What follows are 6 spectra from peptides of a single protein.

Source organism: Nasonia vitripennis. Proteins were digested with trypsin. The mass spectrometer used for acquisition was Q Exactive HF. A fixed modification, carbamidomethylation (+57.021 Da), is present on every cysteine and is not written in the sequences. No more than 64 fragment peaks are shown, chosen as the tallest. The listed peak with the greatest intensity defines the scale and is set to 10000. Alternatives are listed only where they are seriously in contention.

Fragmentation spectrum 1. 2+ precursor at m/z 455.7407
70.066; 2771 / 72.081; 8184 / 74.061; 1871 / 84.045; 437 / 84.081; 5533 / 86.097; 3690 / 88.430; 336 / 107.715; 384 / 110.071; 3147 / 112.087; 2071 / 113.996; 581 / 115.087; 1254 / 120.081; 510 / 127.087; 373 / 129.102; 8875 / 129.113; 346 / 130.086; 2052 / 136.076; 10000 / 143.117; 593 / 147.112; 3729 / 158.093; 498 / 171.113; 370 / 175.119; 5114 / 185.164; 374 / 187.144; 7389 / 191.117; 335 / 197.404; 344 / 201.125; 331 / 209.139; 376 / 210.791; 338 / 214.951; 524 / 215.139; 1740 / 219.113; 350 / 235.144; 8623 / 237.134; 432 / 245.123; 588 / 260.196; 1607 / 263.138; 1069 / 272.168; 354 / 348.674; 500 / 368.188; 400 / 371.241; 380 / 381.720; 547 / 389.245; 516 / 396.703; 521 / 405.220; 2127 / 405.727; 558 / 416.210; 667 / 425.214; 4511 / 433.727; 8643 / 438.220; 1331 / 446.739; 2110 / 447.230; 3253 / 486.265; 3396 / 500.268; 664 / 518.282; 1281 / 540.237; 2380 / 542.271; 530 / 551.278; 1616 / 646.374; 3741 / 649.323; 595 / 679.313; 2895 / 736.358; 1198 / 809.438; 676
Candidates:
1. TLRDYSR, probability 99%
Fragment ions: 136.076 Imm-Y, 187.144 a2, 175.119 y1, 425.214 y3, 86.097 Imm-L/I, 486.265 b4, 447.230 p-NH3^2, 679.313 y5-NH3, 540.237 y4, 405.220 y6^2, 446.739 p-H2O^2, 112.087 Imm-R-NH3, 74.061 a1, 215.139 b2, 736.358 b6, 809.438 y6, 649.323 b5, 245.123 y2-NH3, 396.703 y6-NH3^2, 348.674 y5^2, 158.093 y1-NH3, 371.241 b3, 129.113 Imm-R

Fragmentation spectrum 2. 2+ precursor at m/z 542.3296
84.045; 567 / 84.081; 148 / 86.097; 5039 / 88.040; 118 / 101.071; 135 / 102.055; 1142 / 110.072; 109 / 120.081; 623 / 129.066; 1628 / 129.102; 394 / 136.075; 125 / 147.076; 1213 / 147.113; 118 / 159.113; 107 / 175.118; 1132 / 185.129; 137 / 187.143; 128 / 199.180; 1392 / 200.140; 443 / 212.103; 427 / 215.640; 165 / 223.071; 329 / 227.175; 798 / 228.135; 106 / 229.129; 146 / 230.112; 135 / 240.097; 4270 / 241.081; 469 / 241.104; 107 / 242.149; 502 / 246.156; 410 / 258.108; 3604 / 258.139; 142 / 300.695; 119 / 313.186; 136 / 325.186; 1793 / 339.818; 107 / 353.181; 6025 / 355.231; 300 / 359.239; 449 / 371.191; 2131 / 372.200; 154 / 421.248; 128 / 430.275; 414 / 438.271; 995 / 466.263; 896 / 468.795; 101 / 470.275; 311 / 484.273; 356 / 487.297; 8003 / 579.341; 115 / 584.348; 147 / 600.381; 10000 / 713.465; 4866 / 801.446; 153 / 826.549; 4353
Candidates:
1. EQLIIGAIAR, probability 99%
Fragment ions: 600.381 y6, 487.297 y5, 353.181 b3-H2O, 86.097 Imm-L/I, 713.465 y7, 826.549 y8, 240.097 b2-H2O, 258.108 b2, 371.191 b3, 129.066 internal-GA, 199.180 internal-LI-CO, 102.055 a1, 175.118 y1, 466.263 b4-H2O, 227.175 internal-LI, 84.045 Imm-E-H2O, 242.149 internal-QL, 241.081 b2-NH3, 359.239 y3, 430.275 y4, 246.156 y2, 484.273 b4, 470.275 y5-NH3, 355.231 internal-QLI, 229.129 y2-NH3, 185.129 internal-AI, 313.186 internal-GAIA, 230.112 a2, 101.071 Imm-Q, 300.695 y6^2

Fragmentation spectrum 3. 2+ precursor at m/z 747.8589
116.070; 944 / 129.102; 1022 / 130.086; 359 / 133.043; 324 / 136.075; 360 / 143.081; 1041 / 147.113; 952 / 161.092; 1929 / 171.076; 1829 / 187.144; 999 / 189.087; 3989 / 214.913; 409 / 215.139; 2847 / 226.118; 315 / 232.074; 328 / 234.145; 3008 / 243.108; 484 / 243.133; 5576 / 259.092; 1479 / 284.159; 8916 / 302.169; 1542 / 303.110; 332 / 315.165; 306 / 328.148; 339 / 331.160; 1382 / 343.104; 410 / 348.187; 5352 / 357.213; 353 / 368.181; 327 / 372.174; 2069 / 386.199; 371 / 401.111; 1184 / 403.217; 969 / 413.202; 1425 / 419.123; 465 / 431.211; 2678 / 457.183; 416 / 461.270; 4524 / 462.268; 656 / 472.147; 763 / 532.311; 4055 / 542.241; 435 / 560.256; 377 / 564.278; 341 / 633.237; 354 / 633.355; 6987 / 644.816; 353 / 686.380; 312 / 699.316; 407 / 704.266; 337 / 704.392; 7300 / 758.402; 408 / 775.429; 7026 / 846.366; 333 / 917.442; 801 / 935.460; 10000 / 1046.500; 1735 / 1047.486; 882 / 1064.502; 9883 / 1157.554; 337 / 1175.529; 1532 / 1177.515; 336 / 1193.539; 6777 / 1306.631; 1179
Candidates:
1. STLEECAATALNSK, probability 99%
Fragment ions: 935.460 y9, 1064.502 y10, 284.159 b3-H2O, 704.392 y7, 775.429 y8, 633.355 y6, 1193.539 y11, 243.133 internal-LE, 348.187 y3, 461.270 y4, 532.311 y5, 189.087 b2, 234.145 y2, 215.139 internal-TL, 431.211 b4, 372.174 internal-LEE, 161.092 a2, 171.076 b2-H2O, 1046.500 y10-H2O, 302.169 b3, 1175.529 y11-H2O, 259.092 internal-EE, 413.202 b4-H2O, 331.160 y3-NH3, 401.111 internal-EEC-H2O, 1306.631 y12, 143.081 internal-AA, 129.102 y1-H2O, 187.144 internal-TL-CO, 403.217 a4, 147.113 y1, 917.442 y9-H2O, 419.123 internal-EEC, 542.241 b5-H2O, 758.402 y8-NH3, 560.256 b5, 130.086 y1-NH3, 644.816 y12-H2O^2, 357.213 internal-ATAL, 303.110 internal-CAA, 232.074 internal-CA, 133.043 Imm-C(cam), 686.380 y7-H2O, 315.165 internal-LNS

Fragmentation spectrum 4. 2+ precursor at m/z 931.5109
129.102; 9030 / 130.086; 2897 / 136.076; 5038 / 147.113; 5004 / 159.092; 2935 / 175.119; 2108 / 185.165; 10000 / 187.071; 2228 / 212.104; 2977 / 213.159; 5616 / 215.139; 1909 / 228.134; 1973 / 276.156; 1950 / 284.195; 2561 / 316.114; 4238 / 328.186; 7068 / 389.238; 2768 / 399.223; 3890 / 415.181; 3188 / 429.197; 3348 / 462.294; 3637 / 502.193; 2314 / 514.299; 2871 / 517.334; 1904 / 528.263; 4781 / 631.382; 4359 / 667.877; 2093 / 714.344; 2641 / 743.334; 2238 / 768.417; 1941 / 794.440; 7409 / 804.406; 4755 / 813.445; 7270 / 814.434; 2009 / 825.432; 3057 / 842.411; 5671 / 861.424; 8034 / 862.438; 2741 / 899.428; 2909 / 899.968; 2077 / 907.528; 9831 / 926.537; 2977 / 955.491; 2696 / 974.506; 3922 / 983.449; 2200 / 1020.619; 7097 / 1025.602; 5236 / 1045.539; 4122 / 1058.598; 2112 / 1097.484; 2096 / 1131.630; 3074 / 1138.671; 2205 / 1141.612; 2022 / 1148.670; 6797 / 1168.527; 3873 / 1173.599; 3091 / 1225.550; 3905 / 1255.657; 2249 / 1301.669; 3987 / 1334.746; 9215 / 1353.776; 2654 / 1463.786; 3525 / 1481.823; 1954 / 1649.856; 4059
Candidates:
1. IVDAEWQILYNKLEK, probability 99%
Fragment ions: 185.165 a2, 907.528 y7, 1334.746 y10, 129.102 y1-H2O, 794.440 y6, 1020.619 y8, 328.186 b3, 1148.670 y9, 842.411 b7, 213.159 b2, 136.076 Imm-Y, 147.113 y1, 528.263 b5, 631.382 y5, 316.114 internal-DAE, 1649.856 y13, 399.223 b4, 1463.786 y11, 415.181 internal-VDAE, 1131.630 y9-NH3, 825.432 y13^2, 159.092 Imm-W, 130.086 y1-NH3, 389.238 y3, 955.491 b8, 714.344 b6, 502.193 internal-DAEW, 187.071 internal-DA, 667.877 y10^2, 276.156 y2, 517.334 y4
Probable co-eluting peptide: HTGPGIMSMANAGPNTNGSQFFITTIK, 3+, precursor 931.46. Ions: 462.294 y4, 983.449 b10, 1097.484 b11, 1168.527 b12, 1225.550 b13

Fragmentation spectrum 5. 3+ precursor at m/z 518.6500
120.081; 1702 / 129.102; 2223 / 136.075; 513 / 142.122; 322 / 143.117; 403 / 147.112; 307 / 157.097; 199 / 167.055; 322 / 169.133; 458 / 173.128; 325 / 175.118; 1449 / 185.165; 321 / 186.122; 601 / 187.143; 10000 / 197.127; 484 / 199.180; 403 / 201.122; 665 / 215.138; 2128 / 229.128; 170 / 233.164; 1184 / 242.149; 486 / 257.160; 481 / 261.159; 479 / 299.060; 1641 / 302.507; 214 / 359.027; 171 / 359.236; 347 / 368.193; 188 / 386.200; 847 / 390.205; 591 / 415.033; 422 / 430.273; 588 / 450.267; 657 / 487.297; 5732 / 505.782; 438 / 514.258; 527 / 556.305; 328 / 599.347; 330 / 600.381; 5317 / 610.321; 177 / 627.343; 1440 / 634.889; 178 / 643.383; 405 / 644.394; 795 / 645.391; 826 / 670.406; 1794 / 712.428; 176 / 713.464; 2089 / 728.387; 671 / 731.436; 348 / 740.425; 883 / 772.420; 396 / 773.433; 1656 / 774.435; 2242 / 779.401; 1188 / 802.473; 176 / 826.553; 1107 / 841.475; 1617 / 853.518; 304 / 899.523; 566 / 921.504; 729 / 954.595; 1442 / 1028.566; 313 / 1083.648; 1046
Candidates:
1. TIAGKEQLIIGAIAR, probability 99%
Fragment ions: 187.143 a2, 487.297 y5, 600.381 y6, 215.138 b2, 713.464 y7, 670.406 y13^2, 841.475 b8, 175.118 y1, 954.595 y9, 826.553 y8, 1083.648 y10, 386.200 internal-KEQ, 728.387 b7, 186.122 internal-GK, 430.273 y4, 242.149 internal-QL, 197.127 b2-H2O, 257.160 internal-AGK, 359.236 y3, 368.193 internal-KEQ-H2O, 634.889 y12^2, 229.128 y2-NH3

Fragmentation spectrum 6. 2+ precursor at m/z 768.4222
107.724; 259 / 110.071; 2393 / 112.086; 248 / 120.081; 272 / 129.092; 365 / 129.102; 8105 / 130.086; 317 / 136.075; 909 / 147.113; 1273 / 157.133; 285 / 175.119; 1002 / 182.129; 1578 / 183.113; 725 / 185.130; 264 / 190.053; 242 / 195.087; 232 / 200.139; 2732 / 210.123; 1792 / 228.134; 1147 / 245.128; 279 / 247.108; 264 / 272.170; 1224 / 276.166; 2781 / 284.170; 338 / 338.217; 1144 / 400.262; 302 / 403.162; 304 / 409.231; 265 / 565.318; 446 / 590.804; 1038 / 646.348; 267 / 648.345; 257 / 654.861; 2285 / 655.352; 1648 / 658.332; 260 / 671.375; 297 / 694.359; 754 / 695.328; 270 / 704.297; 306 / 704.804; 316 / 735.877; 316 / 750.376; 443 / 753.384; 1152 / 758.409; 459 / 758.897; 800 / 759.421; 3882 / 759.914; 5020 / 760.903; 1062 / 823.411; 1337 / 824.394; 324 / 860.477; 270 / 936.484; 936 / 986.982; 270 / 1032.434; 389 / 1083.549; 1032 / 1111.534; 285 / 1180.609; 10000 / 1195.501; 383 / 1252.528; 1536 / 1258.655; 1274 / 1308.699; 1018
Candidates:
1. QVKPFIEEGVHPR, probability 99%
Fragment ions: 1180.609 y10, 759.914 p-NH3^2, 759.421 p-H2O^2, 200.139 a2, 110.071 Imm-H, 654.861 y11^2, 210.123 b2-H2O, 823.411 y7, 272.170 y2, 228.134 b2, 338.217 b3-H2O, 590.804 y10^2, 1083.549 y9, 1308.699 y11, 175.119 y1, 936.484 y8, 694.359 y6, 565.318 y5, 245.128 internal-PF, 120.081 Imm-F, 646.348 y11-NH3^2, 409.231 y3, 112.086 Imm-R-NH3

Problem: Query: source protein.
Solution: T-complex protein 1 subunit eta (A0A7M6UCQ1).

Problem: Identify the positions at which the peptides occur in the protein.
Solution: QVKPFIEEGVHPR (106-118), STLEECAATALNSK (152-165), IVDAEWQILYNKLEK (265-279), TLRDYSR (418-424), TIAGKEQLIIGAIAR (425-439), EQLIIGAIAR (430-439).

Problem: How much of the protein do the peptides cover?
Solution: 64 of its 541 residues (12%).